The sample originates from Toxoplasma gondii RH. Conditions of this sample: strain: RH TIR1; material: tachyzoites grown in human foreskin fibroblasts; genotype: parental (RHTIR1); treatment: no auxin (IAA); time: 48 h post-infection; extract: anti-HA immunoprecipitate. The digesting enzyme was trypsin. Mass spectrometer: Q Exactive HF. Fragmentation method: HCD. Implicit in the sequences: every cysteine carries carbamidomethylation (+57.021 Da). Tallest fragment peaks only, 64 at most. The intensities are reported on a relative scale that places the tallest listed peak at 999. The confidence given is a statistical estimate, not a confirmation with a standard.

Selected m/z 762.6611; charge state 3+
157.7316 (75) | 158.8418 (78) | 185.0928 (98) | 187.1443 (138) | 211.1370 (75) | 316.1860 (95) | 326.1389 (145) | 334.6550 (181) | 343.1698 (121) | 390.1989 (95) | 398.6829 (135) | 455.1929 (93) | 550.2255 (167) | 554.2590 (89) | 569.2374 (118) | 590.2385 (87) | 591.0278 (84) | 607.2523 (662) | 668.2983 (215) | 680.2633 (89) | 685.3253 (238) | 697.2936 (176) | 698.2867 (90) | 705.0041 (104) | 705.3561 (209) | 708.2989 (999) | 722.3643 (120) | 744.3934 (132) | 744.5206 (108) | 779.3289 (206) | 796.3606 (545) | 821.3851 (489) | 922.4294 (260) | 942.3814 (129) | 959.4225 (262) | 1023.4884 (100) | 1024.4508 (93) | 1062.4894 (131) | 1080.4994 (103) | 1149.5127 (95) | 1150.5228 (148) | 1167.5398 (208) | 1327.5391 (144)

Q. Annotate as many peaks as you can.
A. y3+ 390.1989, y4+ 550.2255, y5+ 607.2523, y6+ 708.2989, y7+ 821.3851, y8+ 922.4294, y9+ 1023.4884, y10+ 1080.4994, y11+ 1167.5398, y18+++ 697.2936, b5+ 554.2590, b6+ 668.2983, b7+ 796.3606, b8+ 959.4225, y10-H2O+ 1062.4894, y11-H2O+ 1149.5127, b7-NH3+ 779.3289, internal TTL 316.1860

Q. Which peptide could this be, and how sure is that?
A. VPQDNNQYCSGTTLTGCNEK - almost certain, 99%